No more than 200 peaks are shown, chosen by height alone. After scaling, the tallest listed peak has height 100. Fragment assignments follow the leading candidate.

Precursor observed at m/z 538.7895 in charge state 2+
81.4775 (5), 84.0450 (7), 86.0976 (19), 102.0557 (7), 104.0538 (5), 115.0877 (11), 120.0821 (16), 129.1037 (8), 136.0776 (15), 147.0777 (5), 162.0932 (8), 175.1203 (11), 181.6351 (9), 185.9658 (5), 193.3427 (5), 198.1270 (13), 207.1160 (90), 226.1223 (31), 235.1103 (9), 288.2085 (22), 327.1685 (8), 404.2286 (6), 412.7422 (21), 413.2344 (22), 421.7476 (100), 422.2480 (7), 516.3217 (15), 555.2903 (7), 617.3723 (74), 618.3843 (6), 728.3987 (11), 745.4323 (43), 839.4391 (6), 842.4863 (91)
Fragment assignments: y1 +R = 175.1203, y2 +L = 288.2085, y4 +VE = 516.3217, y5 +T = 617.3723, y6 +Q = 745.4323, y7 +P = 842.4863, y7²⁺ = 421.7476, b2 +SF = 235.1103, y6-NH3 = 728.3987, y7-H2O²⁺ = 412.7422, y7-NH3²⁺ = 413.2344, a2 = 207.1160, internal-PQ-CO = 198.1270, internal-PQ = 226.1223, internal-PQTVE = 555.2903, immonium E-H2O = 84.0450, immonium L/I = 86.0976, immonium E = 102.0557, immonium F = 120.0821, y7²⁺+i = 422.2480
Ranking:
#1 SFPQTVELR (confidence 0.99)
PTMs: none
Formula: C48H77N13O15
Mass error: -1.6 ppm
Intensity explained: 86%
Bonds covered: 6 of 8
Measured neutral mass: 1075.564 Da
Termini: one end was not made by the enzyme

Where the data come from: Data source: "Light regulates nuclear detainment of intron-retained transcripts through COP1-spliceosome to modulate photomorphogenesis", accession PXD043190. Sample from Arabidopsis thaliana. Recorded for this sample: genotype: DCS1 overexpression (YFP tag); treatment: immunoprecipitation bait DCS1 (YFP tag). Digested with trypsin. The instrument was Orbitrap Fusion, and the fragmentation method was HCD.